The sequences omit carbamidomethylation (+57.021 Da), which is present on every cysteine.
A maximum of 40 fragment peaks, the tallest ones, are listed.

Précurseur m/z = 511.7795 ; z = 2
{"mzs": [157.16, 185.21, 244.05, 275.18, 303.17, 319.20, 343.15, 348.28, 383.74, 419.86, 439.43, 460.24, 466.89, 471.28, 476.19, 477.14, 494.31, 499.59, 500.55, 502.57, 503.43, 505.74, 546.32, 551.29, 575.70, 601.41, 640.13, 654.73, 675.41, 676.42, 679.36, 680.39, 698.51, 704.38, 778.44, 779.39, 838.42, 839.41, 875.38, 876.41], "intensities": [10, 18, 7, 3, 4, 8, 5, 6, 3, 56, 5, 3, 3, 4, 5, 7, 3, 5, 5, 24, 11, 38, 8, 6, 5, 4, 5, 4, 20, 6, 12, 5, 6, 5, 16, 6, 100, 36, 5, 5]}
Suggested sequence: ALYENLTAK
Certainty: 99%
Modifications: none; Molecular formula: C46H75N11O15; Calculated monoisotopic mass: 1021.5444 Da; Precursor error: +0.0 ppm; Explained intensity: 62%; Bond coverage: 5 of 8; Organism: Equus caballus; Neutral mass: 1021.544 Da
Peak identities:
157.16	a2
185.21	b2
319.20	y3
348.28	b3
419.86	y7²⁺
477.14	b4
502.57	prec-H2O²⁺
546.32	y5
675.41	y6
704.38	b6
838.42	y7
839.41	y7 13C
876.41	b8

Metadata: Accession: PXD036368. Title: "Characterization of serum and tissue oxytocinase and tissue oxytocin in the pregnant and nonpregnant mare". The sample originates from Equus caballus. Enzymatic digestion was performed using trypsin. Acquisition instrument: Orbitrap Fusion. The fragment scans are low resolution (about ±0.5 m/z).